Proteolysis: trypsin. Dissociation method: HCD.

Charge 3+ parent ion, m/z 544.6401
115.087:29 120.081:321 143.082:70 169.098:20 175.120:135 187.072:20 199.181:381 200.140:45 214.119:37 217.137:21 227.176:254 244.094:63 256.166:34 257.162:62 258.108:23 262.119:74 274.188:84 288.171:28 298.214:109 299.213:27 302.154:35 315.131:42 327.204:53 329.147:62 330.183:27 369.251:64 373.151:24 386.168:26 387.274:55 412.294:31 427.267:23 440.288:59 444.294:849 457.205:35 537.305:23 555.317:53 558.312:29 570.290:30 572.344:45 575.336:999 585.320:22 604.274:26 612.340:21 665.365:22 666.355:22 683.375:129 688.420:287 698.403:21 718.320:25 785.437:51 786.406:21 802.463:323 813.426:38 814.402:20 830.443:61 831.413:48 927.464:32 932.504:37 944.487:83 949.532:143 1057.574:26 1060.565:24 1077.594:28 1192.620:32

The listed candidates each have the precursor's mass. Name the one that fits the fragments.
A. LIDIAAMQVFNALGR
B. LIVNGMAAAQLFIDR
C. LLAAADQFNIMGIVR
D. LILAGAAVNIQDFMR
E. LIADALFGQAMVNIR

LLAAADQFNIMGIVR, listed as C.

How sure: 99%
Peak labels:
m/z 175.120: y1
m/z 274.188: y2
m/z 387.274: y3
m/z 444.294: y4
m/z 575.336: y5
m/z 288.171: y5(2+)
m/z 688.420: y6
m/z 802.463: y7
m/z 949.532: y8
m/z 1077.594: y9
m/z 1192.620: y10
m/z 227.176: b2
m/z 298.214: b3
m/z 369.251: b4
m/z 440.288: b5
m/z 555.317: b6
m/z 683.375: b7
m/z 830.443: b8
m/z 944.487: b9
m/z 1057.574: b10
m/z 257.162: y2-NH3
m/z 427.267: y4-NH3
m/z 558.312: y5-NH3
m/z 785.437: y7-NH3
m/z 932.504: y8-NH3
m/z 1060.565: y9-NH3
m/z 537.305: b6-H2O
m/z 665.365: b7-H2O
m/z 666.355: b7-NH3
m/z 927.464: b9-NH3
m/z 199.181: a2
m/z 412.294: a5
m/z 115.087: int AA-CO
m/z 143.082: int AA
m/z 187.072: int AD
m/z 214.119: int AAA
m/z 244.094: int DQ
m/z 256.166: int LAA
m/z 258.108: int AAD
m/z 262.119: int FN
m/z 302.154: int IMG
m/z 315.131: int ADQ
m/z 327.204: int LAAA
m/z 329.147: int AAAD
m/z 386.168: int AADQ
m/z 120.081: Imm-F